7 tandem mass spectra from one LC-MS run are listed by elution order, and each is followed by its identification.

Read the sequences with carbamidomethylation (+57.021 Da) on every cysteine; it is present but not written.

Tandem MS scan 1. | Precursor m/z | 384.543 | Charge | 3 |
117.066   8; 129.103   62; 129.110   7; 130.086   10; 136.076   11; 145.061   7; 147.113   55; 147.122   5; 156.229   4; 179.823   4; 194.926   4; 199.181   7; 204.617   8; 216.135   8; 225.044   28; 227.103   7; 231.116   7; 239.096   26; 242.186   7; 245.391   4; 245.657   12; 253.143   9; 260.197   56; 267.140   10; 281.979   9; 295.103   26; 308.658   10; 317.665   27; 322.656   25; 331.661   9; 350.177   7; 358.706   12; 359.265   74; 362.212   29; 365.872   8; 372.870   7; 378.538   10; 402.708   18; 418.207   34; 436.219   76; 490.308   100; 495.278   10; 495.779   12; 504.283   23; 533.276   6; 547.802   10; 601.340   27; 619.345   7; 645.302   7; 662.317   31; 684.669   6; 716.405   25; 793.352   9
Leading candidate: GSKYPEMVLK
Probability: 0.99
Fragment assignments:
- 490.308: y4
- 436.219: b4
- 359.265: y3
- 129.103: y1-H2O
- 260.197: y2
- 147.113: y1
- 418.207: b4-H2O
- 662.317: b6
- 601.340: y5-H2O
- 716.405: y6
- 322.656: b6-H2O^2
- 504.283: y8^2
- 495.779: y8-NH3^2
- 245.657: y4^2
- 358.706: y6^2
- 136.076: immonium Y
- 267.140: b5^2
- 130.086: y1-NH3
- 378.538: prec-H2O^3
- 495.278: y8-H2O^2
- 547.802: y9^2
- 793.352: b7
- 331.661: b6^2
- 216.135: int. SK
- 117.066: a2
- 231.116: int. MV
- 145.061: b2
- 619.345: y5
- 242.186: y2-H2O
- 227.103: int. PE
- 533.276: b5

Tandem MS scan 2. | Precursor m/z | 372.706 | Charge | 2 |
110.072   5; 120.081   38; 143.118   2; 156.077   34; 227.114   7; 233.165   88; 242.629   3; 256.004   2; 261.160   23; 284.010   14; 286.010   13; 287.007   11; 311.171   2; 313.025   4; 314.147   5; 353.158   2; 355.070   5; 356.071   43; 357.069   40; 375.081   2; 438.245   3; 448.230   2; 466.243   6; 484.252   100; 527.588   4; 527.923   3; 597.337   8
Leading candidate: FILGSAH
Probability: 0.98
Fragment assignments:
- 484.252: y5
- 233.165: a2
- 120.081: immonium F
- 156.077: y1
- 261.160: b2
- 597.337: y6
- 227.114: y2
- 466.243: y5-H2O
- 314.147: y3
- 110.072: immonium H
- 242.629: y5^2
- 353.158: y4-H2O

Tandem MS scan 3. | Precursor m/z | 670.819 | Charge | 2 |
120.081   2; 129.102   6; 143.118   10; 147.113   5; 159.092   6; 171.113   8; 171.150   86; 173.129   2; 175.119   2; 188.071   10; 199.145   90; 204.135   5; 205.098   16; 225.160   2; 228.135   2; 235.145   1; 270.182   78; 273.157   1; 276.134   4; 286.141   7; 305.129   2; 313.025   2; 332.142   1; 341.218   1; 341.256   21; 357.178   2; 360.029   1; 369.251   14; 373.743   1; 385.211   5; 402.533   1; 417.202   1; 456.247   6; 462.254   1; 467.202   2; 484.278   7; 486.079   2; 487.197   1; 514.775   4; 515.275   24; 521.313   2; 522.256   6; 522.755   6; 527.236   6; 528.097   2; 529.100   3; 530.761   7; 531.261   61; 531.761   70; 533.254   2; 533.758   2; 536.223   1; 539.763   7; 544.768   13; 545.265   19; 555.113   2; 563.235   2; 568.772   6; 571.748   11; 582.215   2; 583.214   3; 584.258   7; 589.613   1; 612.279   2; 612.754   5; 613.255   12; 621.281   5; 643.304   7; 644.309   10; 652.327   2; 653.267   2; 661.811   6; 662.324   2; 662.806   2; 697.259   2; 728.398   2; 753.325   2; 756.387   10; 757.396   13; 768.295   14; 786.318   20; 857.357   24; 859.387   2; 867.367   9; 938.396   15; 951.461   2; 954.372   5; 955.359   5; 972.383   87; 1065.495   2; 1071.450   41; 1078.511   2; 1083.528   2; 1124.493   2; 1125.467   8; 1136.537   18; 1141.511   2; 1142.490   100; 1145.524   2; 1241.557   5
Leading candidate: VVAVDADSGHNAW
Probability: 0.99
Fragment assignments:
- 1142.490: y11
- 199.145: b2
- 972.383: y9
- 171.150: a2
- 270.182: b3
- 1071.450: y10
- 857.357: y8
- 341.256: a4
- 786.318: y7
- 1136.537: b12
- 205.098: y1
- 369.251: b4
- 571.748: y11^2
- 143.118: int. VA-CO
- 171.113: int. VA
- 1125.467: y11-NH3
- 484.278: b5
- 584.258: y5
- 286.141: int. AVD
- 661.811: prec-H2O^2
- 527.236: y4
- 159.092: immonium W
- 568.772: b12^2
- 955.359: y9-NH3
- 954.372: y9-H2O
- 621.281: y12^2
- 1241.557: y12
- 385.211: int. VAVD
- 276.134: y2
- 652.327: b7-H2O
- 357.178: int. AVDA
- 533.758: b11^2+i
- 533.254: b11^2
- 951.461: b10
- 1065.495: b11
- 563.235: y11-NH3^2
- 612.279: y12-H2O^2
- 536.223: y10^2

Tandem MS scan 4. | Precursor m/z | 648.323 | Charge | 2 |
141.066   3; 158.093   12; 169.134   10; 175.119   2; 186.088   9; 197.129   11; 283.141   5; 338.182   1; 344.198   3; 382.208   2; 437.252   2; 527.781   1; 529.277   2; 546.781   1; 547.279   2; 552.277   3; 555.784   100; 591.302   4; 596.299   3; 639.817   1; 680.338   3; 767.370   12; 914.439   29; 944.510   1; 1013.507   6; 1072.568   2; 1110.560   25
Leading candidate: NAPVFSQDVYR
Probability: 0.99
Fragment assignments:
- 555.784: y9^2
- 914.439: y7
- 1110.560: y9
- 158.093: a2
- 767.370: y6
- 197.129: int. PV
- 169.134: int. PV-CO
- 186.088: b2
- 1013.507: y8
- 283.141: b3
- 591.302: y10^2
- 344.198: int. PVF
- 680.338: y5
- 552.277: y4
- 437.252: y3
- 382.208: b4
- 529.277: b5
- 175.119: y1
- 547.279: y9-H2O^2+i
- 338.182: y2
- 546.781: y9-H2O^2

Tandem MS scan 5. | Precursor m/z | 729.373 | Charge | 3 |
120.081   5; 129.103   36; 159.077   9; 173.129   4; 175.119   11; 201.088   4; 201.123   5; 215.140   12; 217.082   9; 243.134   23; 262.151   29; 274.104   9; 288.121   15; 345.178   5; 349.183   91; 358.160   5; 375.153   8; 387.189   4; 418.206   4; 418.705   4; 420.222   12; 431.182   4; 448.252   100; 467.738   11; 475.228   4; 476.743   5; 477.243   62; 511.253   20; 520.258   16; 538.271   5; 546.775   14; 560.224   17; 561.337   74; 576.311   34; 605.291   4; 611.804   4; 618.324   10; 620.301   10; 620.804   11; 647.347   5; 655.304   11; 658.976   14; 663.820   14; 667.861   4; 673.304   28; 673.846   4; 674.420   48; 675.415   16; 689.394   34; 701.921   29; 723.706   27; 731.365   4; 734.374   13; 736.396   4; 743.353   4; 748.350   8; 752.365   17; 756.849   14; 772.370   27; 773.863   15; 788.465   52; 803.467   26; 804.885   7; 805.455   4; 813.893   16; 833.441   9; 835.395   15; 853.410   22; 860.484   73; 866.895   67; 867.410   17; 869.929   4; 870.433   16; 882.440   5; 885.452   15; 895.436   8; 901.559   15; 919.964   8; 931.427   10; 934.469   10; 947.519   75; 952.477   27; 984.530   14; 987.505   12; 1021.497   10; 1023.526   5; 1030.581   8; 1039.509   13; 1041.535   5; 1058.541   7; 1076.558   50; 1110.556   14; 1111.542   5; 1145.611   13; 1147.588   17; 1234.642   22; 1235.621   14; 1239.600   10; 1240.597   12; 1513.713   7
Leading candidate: SEKPYFTVSAESGELLVSSR
Probability: 0.99
Fragment assignments:
- 448.252: y4
- 349.183: y3
- 947.519: y9
- 561.337: y5
- 860.484: y8
- 1076.558: y10
- 674.420: y6
- 262.151: y2
- 952.477: b8
- 723.706: prec-NH3^3
- 803.467: y7
- 243.134: int. EL
- 853.410: b7
- 1234.642: y12
- 511.253: b9-H2O^2
- 752.365: b6
- 1147.588: y11
- 520.258: b9^2
- 288.121: int. SAE
- 835.395: b7-H2O
- 1110.556: b10
- 546.775: b10-H2O^2
- 756.849: b14^2
- 663.820: b12^2
- 1039.509: b9
- 1240.597: b11+i
- 215.140: int. EL-CO
- 620.804: b11^2+i
- 655.304: b12-NH3^2
- 175.119: y1
- 467.738: b8-H2O^2
- 620.301: b11^2
- 1239.600: b11
- 1021.497: b9-H2O
- 934.469: b8-H2O
- 217.082: b2
- 159.077: int. SA
- 274.104: int. ESG
- 375.153: int. SAES
- 1058.541: y10-H2O
- 804.885: b15-NH3^2
- 345.178: b3
- 120.081: immonium F
- 476.743: b8^2
- 1041.535: y19-NH3^2
- 201.123: int. TV
- 605.291: b5
- 418.705: b7-H2O^2+i
- 201.088: int. AE
- 869.929: b16^2
- 387.189: int. VSAE
- 418.206: b7-H2O^2
- 173.129: int. TV-CO

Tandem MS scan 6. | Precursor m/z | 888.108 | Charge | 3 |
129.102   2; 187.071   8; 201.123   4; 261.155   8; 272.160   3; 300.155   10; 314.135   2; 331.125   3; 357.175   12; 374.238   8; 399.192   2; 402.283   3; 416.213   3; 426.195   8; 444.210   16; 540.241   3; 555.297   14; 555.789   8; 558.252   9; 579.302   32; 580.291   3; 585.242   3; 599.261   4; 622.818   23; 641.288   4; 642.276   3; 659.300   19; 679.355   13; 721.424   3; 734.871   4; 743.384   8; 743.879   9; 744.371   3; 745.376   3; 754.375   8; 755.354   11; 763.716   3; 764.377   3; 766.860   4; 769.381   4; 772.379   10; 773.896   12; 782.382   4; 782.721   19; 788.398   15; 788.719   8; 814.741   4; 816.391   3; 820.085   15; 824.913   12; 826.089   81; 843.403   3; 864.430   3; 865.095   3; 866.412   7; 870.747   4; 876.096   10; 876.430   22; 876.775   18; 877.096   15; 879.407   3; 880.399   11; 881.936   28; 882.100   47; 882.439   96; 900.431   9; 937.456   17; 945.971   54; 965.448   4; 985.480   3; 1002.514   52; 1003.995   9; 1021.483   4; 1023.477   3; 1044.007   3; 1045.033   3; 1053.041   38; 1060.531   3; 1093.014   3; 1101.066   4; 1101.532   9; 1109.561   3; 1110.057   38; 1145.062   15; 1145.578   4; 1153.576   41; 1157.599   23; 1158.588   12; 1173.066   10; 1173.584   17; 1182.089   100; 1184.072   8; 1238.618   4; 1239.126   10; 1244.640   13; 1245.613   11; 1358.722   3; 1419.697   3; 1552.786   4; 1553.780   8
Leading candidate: ADIGSNTLQNYQLSPSDHFSLINK
Probability: 0.99
Fragment assignments:
- 1182.089: y21^2
- 882.439: prec-NH3^3
- 826.089: y22^3
- 945.971: y16^2
- 1002.514: y17^2
- 882.100: prec-H2O^3
- 1153.576: y20^2
- 1053.041: y18^2
- 1110.057: y19^2
- 579.302: y10^2
- 881.936: y15^2
- 1157.599: y10
- 622.818: y11^2
- 659.300: b7
- 937.456: y16-NH3^2
- 1173.584: y21-NH3^2
- 444.210: b5
- 1145.062: b21^2
- 1244.640: y11
- 679.355: y12^2
- 357.175: b4
- 824.913: y14^2
- 755.354: b8-NH3
- 1173.066: y21-H2O^2
- 1239.126: y22^2+i
- 772.379: b8
- 300.155: b3
- 1101.532: y19-NH3^2
- 900.431: b9
- 558.252: b6
- 743.879: y13^2+i
- 374.238: y3
- 261.155: y2
- 743.384: y13^2
- 754.375: b8-H2O
- 426.195: b5-H2O
- 187.071: b2
- 1238.618: y22^2
- 641.288: b7-H2O
- 201.123: int. LS
- 734.871: y13-NH3^2
- 1101.066: y19-H2O^2
- 864.430: y23^3
- 540.241: b6-H2O
- 272.160: a3
- 416.213: a5
- 816.391: y14-NH3^2
- 721.424: y6
- 642.276: b7-NH3
- 1060.531: y9
- 129.102: y1-H2O

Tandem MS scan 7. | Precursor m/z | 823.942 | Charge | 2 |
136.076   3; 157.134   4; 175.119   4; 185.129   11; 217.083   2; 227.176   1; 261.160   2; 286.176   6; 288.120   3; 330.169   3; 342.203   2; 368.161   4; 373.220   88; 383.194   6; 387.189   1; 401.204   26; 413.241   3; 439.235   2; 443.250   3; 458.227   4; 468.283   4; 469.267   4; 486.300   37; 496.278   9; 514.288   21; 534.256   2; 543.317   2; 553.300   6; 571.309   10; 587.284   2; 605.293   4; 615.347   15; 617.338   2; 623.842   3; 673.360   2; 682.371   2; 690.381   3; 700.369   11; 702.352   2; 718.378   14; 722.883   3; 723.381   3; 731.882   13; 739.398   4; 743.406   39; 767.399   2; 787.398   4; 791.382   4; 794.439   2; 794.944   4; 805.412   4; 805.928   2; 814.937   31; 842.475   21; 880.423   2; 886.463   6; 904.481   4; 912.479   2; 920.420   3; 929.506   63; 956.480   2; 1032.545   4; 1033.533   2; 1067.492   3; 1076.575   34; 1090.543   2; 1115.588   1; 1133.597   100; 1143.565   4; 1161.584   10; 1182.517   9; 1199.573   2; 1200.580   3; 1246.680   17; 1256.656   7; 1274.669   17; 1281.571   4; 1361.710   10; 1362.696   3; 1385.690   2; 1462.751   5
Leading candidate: LATDLGFSVQELPTR
Probability: 0.99
Fragment assignments:
- 1133.597: y10
- 373.220: y3
- 929.506: y8
- 743.406: y6
- 486.300: y4
- 1076.575: y9
- 814.937: prec-H2O^2
- 401.204: b4
- 842.475: y7
- 514.288: b5
- 1274.669: b12
- 1246.680: y11
- 615.347: y5
- 718.378: b7
- 731.882: y13^2
- 185.129: b2
- 700.369: b7-H2O
- 1361.710: y12
- 571.309: b6
- 1161.584: b11
- 496.278: b5-H2O
- 1256.656: b12-H2O
- 553.300: b6-H2O
- 383.194: b4-H2O
- 886.463: b9-H2O
- 286.176: b3
- 1462.751: y13
- 805.412: b8
- 787.398: b8-H2O
- 1032.545: b10
- 904.481: b9
- 1143.565: b11-H2O
- 175.119: y1
- 157.134: a2
- 623.842: y11^2
- 690.381: a7
- 723.381: y13-H2O^2+i
- 288.120: int. ATD
- 722.883: y13-H2O^2
- 330.169: int. TDL
- 217.083: int. TD
- 543.317: a6
- 767.399: y14^2
- 912.479: y8-NH3
- 387.189: int. TDLG
- 1115.588: y10-H2O

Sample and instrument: The material is from Homo sapiens. MS/MS fragmentation: HCD.